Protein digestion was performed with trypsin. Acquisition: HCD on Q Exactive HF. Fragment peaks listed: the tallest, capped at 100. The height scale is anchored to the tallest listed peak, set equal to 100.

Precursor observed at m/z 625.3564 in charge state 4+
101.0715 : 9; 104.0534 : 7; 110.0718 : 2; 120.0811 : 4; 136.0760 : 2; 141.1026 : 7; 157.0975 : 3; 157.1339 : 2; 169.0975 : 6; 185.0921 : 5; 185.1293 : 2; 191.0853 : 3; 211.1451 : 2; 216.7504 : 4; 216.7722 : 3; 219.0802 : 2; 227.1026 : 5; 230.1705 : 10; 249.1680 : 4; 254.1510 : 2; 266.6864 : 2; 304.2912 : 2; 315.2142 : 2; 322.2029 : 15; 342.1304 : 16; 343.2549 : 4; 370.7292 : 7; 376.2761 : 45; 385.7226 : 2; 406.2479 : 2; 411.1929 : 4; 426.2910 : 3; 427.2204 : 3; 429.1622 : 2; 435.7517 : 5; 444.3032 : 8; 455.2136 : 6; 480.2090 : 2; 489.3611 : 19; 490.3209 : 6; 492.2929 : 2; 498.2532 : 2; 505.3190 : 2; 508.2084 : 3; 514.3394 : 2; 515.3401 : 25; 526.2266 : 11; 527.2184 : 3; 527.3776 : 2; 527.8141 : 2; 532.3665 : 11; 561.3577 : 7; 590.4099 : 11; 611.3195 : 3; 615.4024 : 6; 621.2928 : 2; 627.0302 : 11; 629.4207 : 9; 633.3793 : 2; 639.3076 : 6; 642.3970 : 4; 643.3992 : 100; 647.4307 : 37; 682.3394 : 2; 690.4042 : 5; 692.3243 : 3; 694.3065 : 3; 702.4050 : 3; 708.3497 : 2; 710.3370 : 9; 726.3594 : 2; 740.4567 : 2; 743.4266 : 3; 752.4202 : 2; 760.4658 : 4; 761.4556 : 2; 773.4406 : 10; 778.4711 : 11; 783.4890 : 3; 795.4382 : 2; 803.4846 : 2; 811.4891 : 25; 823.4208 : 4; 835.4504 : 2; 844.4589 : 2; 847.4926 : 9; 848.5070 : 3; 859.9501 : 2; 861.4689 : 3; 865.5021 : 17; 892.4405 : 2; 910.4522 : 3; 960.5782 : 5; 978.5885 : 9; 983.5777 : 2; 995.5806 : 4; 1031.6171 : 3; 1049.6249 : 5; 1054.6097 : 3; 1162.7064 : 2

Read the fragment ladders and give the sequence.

Precursor record: m/z 625.3564 | charge 4+ | neutral mass 2497.396 Da.

Take water plus a proton (19.018) as the start and read the y series from the C-terminus:
y1 376.2761: +357.2583 = K(+229.16)
y2 489.3611: +113.0850 = L/I
y3 590.4099: +101.0488 = T
y4 647.4307: +57.0208 = G
y5 778.4711: +131.0404 = M
y6 865.5021: +87.0310 = S
y7 978.5885: +113.0864 = L/I
y8 1049.6249: +71.0364 = A
y9 1162.7064: +113.0815 = L/I
From the final y ion to the whole peptide (MH+): 1335.70 = an unresolved gap

b series, N-terminal end first, starting from the mass of a proton (1.007):
b1 343.2549: +342.2476 = L/I with the terminal +229.16
b2 444.3032: +101.0483 = T
b3 515.3401: +71.0369 = A
b4 643.3992: +128.0591 = Q
b5 740.4567: +97.0575 = P
b6 811.4891: +71.0324 = A
b8 995.5806: +184.0915 = a gap that fits P + S (order open)

Joining the ladders at b 995.5806 and y 1162.7064: 341.12 = an unresolved gap

Partial sequence: (tmt)-LTAQPA{184.0915}{341.12}LALSMGTLK(tmt). L is written for L/I.

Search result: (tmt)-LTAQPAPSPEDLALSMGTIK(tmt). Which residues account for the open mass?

184.0915 Da is PS, whose residues add up to 184.085.
341.12 Da is PED, whose residues add up to 341.122.
The whole peptide comes to 2497.387 Da, against 2497.396 measured.

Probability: 99%
Labelled peaks:
101.07	imm(Q)
104.05	imm(M)
141.10	internal PA-CO
157.10	internal PS-CO
157.13	internal LA-CO
169.10	internal PA
185.09	internal PS
185.13	internal LA
191.09	internal SM-CO
219.08	internal SM
227.10	internal PE
230.17	cleaved tag
315.21	y4-H2O++
342.13	internal PED
343.25	b1
376.28	y1
426.29	b2-H2O
429.16	internal SPED
444.30	b2
455.21	internal PEDL
489.36	y2
515.34	b3
590.41	y3
615.40	a4
629.42	y4-H2O
643.40	b4
647.43	y4
740.46	b5
752.42	y12++
760.47	y5-H2O
778.47	y5
783.49	a6
811.49	b6
835.45	y14-H2O++
844.46	y14++
847.49	y6-H2O
865.50	y6
960.58	y7-H2O
978.59	y7
995.58	b8
1031.62	y8-H2O
1049.62	y8
1162.71	y9